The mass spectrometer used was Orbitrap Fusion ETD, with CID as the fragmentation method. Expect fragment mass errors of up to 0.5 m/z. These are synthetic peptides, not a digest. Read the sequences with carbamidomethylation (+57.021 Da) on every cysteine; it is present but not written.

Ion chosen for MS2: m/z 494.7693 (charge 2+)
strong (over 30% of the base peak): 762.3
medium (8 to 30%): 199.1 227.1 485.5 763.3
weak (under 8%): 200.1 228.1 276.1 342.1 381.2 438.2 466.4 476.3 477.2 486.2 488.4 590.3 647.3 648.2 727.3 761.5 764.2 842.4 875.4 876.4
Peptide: ILDGNSLEK
Probability: 0.99
Modified residues: none
Chemical formula: C42H73N11O16
Bond coverage: 6 of 8
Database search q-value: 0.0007
Neutral mass: 987.524 Da
Peptide ends: one end was not made by the enzyme
Order taken from the database: G4-N5, S6-L7
Assigned peaks:
- 276.1: y2 +EK
- 476.3: y4 +SL
- 647.3: y6 +GN
- 762.3: y7 +D
- 875.4: y8 +L
- 227.1: b2 +IL
- 342.1: b3 +D
- 842.4: b8
- 199.1: a2
- 485.5: prec-H2O++
- 648.2: y6 isotope
- 763.3: y7 isotope
- 876.4: y8 isotope